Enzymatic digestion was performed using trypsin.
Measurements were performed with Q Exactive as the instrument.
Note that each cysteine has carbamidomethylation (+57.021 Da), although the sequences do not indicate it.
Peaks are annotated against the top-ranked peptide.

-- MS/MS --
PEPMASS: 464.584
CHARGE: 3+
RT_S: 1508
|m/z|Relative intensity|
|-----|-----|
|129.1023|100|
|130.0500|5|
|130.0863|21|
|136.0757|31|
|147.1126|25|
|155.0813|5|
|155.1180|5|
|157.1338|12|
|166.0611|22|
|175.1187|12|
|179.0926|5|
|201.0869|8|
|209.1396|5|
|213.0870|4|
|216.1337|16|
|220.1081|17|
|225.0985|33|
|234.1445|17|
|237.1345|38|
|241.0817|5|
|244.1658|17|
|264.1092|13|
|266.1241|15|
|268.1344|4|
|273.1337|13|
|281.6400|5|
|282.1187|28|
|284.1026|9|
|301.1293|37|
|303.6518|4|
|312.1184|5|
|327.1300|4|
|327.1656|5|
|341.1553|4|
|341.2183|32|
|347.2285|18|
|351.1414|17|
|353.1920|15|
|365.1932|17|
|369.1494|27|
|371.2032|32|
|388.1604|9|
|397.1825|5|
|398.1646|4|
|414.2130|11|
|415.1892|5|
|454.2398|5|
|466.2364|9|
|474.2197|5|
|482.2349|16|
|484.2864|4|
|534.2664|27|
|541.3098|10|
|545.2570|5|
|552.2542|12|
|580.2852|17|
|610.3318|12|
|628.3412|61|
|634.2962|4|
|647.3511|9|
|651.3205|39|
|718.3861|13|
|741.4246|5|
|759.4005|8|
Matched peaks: 129.1023 y1-H2O | 130.0863 y1-NH3 | 147.1126 y1 | 209.1396 a2 | 237.1345 b2 | 264.1092 internal-SGH-H2O | 281.6400 b5-H2O++ | 282.1187 internal-SGH | 347.2285 y3 | 365.1932 b3 | 369.1494 internal-SGHS | 466.2364 b4 | 484.2864 y4 | 541.3098 y5 | 580.2852 b5 | 610.3318 y6-H2O | 628.3412 y6 | 634.2962 b6-NH3 | 651.3205 b6 | 741.4246 y7
Putative peptide: VHQTNAISGHSLK
ID confidence: 99%
Modified residues: none
Molecular formula: C59H98N20O19
Calculated mass: 1390.7317 Da
Bond coverage: 10 of 12
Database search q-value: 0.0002
Order not shown by the fragments: V1-H2, S11-L12